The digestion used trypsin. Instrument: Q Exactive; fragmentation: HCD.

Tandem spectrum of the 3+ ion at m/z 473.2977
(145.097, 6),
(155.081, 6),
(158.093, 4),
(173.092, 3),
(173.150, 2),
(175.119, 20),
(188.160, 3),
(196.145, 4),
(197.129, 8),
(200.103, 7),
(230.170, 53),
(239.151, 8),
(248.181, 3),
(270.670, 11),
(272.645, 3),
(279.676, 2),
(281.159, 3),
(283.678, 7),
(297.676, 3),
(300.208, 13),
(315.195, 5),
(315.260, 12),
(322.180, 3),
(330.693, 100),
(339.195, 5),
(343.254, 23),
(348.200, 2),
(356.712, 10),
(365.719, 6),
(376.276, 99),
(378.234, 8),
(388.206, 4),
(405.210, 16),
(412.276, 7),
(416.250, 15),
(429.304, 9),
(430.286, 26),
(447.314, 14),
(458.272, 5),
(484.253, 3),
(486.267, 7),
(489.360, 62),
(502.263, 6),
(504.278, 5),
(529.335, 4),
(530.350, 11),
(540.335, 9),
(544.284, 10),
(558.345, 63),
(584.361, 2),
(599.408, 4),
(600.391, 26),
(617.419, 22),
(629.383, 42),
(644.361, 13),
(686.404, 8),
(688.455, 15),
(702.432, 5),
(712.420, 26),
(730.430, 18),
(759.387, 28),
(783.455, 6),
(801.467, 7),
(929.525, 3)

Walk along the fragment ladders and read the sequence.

A neutral mass of 1416.871 Da follows from the precursor at m/z 473.2977 with charge 3+.

Beginning at water plus a proton (19.018), read the y ions from the C-terminus:
y1 376.276: +357.258 = K(+229.16)
y2 489.360: +113.084 = L/I
y3 617.419: +128.059 = Q
y4 688.455: +71.036 = A
Delta (MH+ - last y): 729.42 = a gap (residues unknown)

Beginning at a proton (1.007), read the b ions from the N-terminus:
b1 343.254: +342.247 = L/I with the terminal +229.16
b2 430.286: +87.032 = S
b3 558.345: +128.059 = Q
b4 629.383: +71.038 = A
b5 730.430: +101.047 = T
b6 801.467: +71.037 = A
b7 929.525: +128.058 = Q
Subtract the last b ion from the whole peptide (MH+, less water): 470.34 = a gap that fits K(+229.16) + L/I (order open)

(tmt)-ISQATAQIK(tmt) matches; calculated mass 1416.871 Da. Note that the steps do not separate L from I.

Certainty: 0.99
Fragment assignments:
mz,ion
376.28,y1 +K(tmt)
489.36,y2 +I
617.42,y3 +Q
688.46,y4 +A
343.25,b1 +(tmt)-I
430.29,b2 +S
558.35,b3 +Q
629.38,b4 +A
730.43,b5 +T
801.47,b6 +A
929.53,b7 +Q
599.41,y3-18
600.39,y3-17
412.28,b2-18
540.34,b3-18
712.42,b5-18
783.46,b6-18
315.26,a1
530.35,a3
702.43,a5
145.10,internal AT-28
155.08,internal AT-18
173.09,internal AT
200.10,internal QA
230.17,cleaved tag